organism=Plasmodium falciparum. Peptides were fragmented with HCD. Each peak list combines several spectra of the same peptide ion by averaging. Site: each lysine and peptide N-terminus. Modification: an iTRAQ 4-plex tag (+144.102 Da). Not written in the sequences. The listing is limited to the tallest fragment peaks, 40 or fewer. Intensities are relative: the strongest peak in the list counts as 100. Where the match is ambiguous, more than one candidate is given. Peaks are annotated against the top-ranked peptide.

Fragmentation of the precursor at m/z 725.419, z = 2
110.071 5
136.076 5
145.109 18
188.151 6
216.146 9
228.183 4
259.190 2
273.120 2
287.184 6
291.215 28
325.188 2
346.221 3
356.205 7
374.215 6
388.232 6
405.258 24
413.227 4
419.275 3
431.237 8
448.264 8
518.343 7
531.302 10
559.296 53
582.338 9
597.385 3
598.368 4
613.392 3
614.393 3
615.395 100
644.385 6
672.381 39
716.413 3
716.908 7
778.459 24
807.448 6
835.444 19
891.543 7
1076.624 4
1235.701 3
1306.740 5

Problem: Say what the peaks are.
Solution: 136.076 imm(Y), 145.109 whole tag, 188.151 a1, 216.146 b1, 259.190 a2, 273.120 SGQ internal, 287.184 b2, 291.215 y1, 325.188 PLN internal, 346.221 a3, 356.205 b3-H2O, 374.215 b3, 388.232 y2-NH3, 405.258 y2, 413.227 b4-H2O, 431.237 b4, 518.343 y3, 531.302 a5, 559.296 b5, 597.385 y4-H2O, 598.368 y4-NH3, 615.395 y4, 644.385 a6, 672.381 b6, 716.413 parent-H2O++, 716.908 parent-NH3++, 778.459 y5, 807.448 a7, 835.444 b7, 891.543 y6, 1076.624 y8

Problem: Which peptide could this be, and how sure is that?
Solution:
#1 AASGQLYPLNK [almost certain]

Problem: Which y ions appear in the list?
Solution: y1, y2, y3, y4, y5, y6 and y8.